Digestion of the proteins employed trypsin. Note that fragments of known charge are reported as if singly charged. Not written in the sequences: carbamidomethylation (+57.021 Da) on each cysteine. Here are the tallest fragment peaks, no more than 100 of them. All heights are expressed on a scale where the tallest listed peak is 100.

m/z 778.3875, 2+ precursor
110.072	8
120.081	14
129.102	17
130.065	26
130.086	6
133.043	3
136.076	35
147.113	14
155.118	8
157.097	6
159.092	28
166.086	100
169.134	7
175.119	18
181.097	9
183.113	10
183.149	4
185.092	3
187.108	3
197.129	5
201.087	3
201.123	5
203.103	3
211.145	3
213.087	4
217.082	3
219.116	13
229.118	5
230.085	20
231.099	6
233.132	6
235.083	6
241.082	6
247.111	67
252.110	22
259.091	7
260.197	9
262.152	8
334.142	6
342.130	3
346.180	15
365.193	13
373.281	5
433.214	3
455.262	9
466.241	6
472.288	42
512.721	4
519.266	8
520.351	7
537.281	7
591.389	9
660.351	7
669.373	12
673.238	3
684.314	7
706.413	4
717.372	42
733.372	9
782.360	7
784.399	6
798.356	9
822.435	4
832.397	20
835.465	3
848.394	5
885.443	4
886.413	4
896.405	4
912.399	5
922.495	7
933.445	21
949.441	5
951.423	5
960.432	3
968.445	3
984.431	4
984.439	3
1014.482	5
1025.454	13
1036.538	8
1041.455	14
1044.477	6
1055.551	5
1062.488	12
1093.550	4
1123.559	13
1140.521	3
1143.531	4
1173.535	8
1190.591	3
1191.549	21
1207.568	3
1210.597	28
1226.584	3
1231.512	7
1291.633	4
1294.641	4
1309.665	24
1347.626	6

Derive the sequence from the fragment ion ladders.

From precursor m/z 778.3875 and charge 2+, the neutral mass comes to 1554.760 Da.

Reading the y ions from the C-terminus, with water plus a proton (19.018) as the start:
y1 147.113: +128.095 = K
y2 260.197: +113.084 = L/I
y3 373.281: +113.084 = L/I
y4 520.351: +147.070 = F
y5 591.389: +71.038 = A
y6 706.413: +115.024 = D
y7 835.465: +129.052 = E
y8 922.495: +87.030 = S
y9 1036.538: +114.043 = N
y10 1123.559: +87.021 = S
y11 1210.597: +87.038 = S
y12 1309.665: +99.068 = V
Between the last y ion and the whole peptide (MH+): 246.10 = a gap that could be M(+15.99) + V

b ions: N-terminus first, starting mass one proton (1.007):
b2 247.111: +246.104 = a gap that could be M(+15.99) + V
b3 346.180: +99.069 = V
b4 433.214: +87.034 = S

These steps get as far as <gap 246.104>VSSNSEDAFLLK, leaving the gaps open. Each L may be isoleucine.

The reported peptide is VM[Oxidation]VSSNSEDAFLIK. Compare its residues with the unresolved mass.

- VM[Oxidation]: calculated 246.104, observed 246.104
Peptide mass: 1554.760 Da (calculated).

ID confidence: confident, 99%
Fragment matches:
imm(F)	120.081
y1-H2O	129.102
y1-NH3	130.086
y1	147.113
b2-CH4SO	183.113
a2	219.116
b2	247.111
y2	260.197
int(M[Oxidation]VS)	334.142
b3	346.180
y3	373.281
b4	433.214
y4	520.351
y5	591.389
y6	706.413
y7	835.465
y8	922.495
y9	1036.538
y10	1123.559
y11	1210.597
y12	1309.665